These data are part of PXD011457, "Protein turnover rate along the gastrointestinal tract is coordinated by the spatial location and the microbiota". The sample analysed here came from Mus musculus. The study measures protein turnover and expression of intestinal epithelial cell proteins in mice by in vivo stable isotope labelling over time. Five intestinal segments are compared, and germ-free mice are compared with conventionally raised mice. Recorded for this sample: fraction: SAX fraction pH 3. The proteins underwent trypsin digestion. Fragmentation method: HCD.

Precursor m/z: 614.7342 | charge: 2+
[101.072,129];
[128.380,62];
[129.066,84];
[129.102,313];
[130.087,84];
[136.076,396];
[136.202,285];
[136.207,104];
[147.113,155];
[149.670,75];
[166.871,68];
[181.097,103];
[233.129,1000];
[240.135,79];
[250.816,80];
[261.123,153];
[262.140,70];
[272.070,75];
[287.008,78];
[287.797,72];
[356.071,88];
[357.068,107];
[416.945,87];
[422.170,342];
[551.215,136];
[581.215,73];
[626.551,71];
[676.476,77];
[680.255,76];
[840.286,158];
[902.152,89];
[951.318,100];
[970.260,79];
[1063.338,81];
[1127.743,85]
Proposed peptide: PYQC(cam)EEC(cam)DK (confidence 99%)
Mods: carbamidomethylation on C4 and carbamidomethylation on C7
Explained intensity: 61%
Bonds covered: 7 of 8
Species: Mus musculus
Stretches of unproven order: P1-Y2
Marked peaks: 101.072 imm Q, 129.102 y1-H2O, 130.087 y1-NH3, 136.076 imm Y, 147.113 y1, 233.129 a2, 261.123 b2, 262.140 y2, 422.170 y3, 551.215 y4, 680.255 y5, 840.286 y6, 951.318 y7-NH3